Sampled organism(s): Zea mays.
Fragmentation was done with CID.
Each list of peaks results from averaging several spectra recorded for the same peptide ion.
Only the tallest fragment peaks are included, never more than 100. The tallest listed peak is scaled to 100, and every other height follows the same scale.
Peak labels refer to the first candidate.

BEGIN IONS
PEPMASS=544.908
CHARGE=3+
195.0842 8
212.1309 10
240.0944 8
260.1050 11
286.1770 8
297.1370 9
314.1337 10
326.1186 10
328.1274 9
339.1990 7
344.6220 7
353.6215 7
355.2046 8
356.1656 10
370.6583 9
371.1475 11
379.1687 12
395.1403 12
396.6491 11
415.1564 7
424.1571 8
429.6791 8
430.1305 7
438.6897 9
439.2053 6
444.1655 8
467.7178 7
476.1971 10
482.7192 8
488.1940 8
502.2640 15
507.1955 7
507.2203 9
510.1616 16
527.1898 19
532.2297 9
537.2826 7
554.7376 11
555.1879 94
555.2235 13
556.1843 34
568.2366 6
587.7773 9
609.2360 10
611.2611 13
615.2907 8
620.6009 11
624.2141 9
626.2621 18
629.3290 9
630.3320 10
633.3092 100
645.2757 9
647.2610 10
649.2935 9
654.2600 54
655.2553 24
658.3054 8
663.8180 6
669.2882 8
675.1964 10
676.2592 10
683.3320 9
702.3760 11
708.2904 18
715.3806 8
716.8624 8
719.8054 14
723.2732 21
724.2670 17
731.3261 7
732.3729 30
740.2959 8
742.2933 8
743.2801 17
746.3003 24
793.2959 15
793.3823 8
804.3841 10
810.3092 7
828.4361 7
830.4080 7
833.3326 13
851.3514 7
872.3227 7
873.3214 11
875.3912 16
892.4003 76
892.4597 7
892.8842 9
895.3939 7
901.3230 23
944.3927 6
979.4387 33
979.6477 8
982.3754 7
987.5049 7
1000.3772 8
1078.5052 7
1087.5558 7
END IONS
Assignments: b2 = 195.0842, internal C[Carbamidomethyl]V = 260.1050, b3 = 326.1186, y3 = 355.2046, internal FHA = 356.1656, b7(2+) = 371.1475, y4 = 502.2640, a5 = 527.1898, b5 = 555.1879, b5+i = 556.1843, a6 = 626.2621, y5 = 633.3092, y11-H2O(2+) = 645.2757, b6 = 654.2600, b6+i = 655.2553, b12(2+) = 708.2904, y12(2+) = 719.8054, b7-H2O = 723.2732, b7-NH3 = 724.2670, y6 = 732.3729, a8 = 873.3214, y7-NH3 = 875.3912, y7 = 892.4003, b8 = 901.3230, y8 = 979.4387, b9-H2O = 982.3754, b9 = 1000.3772, y9 = 1078.5052
Call: GHMNN[Deamidated]VSC[Carbamidomethyl]VMFHAK
How sure: 75%
Other candidates: GHMN[Deamidated]NVSC[Carbamidomethyl]VMFHAK (25%)
These differ only in where the modification sits.